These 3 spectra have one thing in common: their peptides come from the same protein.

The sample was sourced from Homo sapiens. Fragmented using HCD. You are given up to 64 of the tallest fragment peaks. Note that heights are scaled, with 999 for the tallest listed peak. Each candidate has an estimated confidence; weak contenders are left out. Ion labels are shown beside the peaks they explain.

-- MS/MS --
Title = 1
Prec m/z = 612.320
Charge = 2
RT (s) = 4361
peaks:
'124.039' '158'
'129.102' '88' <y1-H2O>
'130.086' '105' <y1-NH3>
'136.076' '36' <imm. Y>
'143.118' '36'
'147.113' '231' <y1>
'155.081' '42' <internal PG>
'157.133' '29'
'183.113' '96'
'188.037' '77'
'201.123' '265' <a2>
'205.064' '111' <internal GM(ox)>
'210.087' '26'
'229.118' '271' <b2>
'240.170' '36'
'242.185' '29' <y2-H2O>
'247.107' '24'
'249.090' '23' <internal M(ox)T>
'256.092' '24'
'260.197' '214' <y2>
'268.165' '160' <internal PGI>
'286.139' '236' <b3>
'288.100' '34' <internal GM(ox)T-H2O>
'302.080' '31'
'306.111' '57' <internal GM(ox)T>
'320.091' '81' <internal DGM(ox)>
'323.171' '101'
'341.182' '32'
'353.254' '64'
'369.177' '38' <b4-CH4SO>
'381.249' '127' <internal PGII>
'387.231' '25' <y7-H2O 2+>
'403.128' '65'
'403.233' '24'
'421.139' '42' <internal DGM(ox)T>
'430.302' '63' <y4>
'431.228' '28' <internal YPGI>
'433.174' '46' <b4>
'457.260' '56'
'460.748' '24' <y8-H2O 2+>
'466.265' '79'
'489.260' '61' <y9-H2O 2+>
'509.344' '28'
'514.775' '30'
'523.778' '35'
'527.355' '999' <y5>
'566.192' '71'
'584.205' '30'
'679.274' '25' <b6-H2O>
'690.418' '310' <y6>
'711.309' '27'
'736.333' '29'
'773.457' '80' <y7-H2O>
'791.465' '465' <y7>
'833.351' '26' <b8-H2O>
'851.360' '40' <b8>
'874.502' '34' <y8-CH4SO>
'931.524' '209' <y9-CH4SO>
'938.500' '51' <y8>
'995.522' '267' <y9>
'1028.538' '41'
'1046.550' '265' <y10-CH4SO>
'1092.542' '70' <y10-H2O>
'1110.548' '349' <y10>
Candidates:
1. IDGM(ox)TYPGIIK | 0.99

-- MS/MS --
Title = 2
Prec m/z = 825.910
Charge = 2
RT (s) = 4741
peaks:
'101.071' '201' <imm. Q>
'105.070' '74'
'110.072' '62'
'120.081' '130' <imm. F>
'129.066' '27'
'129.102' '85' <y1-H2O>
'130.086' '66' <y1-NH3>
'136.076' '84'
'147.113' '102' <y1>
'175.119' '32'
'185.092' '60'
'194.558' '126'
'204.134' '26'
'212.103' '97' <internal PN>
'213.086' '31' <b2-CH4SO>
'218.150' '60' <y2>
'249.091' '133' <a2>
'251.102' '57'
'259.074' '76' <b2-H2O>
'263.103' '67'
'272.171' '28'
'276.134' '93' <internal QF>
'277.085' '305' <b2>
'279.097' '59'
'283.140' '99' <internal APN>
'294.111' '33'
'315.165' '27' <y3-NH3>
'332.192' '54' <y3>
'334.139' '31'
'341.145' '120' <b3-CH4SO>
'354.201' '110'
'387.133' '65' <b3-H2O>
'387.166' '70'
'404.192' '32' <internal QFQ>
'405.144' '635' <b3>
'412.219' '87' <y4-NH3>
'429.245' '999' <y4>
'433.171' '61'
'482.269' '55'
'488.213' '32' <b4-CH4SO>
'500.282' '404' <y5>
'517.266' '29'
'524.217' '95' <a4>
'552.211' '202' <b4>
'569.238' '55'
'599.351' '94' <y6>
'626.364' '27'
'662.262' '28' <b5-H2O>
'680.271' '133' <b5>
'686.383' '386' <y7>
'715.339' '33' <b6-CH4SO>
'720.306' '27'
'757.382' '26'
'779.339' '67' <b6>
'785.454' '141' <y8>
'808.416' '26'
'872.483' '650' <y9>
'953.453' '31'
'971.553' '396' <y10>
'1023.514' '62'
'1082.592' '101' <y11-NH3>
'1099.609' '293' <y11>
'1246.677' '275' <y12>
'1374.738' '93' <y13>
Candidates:
1. M(ox)EQFQVSVSVAPNAK | 0.99

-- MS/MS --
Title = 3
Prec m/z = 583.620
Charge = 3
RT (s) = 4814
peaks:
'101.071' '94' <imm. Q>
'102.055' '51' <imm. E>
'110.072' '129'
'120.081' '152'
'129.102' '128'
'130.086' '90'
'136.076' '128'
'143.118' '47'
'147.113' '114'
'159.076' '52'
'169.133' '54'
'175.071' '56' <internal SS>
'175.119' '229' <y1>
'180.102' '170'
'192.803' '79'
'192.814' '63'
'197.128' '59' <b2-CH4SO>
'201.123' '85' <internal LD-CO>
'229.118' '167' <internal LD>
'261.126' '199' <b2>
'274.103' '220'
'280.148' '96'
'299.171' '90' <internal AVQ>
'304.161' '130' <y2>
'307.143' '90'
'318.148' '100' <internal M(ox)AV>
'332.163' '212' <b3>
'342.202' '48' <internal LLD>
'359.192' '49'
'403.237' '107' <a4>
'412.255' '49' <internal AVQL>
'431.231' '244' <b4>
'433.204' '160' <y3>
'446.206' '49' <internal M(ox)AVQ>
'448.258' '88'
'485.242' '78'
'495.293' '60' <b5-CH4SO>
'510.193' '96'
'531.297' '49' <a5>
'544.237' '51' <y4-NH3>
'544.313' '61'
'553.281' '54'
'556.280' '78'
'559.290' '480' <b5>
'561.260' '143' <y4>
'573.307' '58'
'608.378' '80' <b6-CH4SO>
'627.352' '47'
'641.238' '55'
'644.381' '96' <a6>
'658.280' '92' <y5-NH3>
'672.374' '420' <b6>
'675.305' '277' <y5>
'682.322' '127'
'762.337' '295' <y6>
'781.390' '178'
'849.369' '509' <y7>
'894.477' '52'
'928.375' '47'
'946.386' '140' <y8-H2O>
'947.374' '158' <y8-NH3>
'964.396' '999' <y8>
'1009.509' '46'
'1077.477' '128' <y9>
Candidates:
1. LM(ox)AVQLLDSSNQEER | 0.99

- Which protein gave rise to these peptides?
  Inter-alpha-trypsin inhibitor heavy chain H4 (ITIH4, Q14624).

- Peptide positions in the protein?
  IDGMTYPGIIK (86-96), MEQFQVSVSVAPNAK (125-139), LMAVQLLDSSNQEER (357-371).

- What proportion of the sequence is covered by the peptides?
  Residue count: 41 covered of 930 total (4%).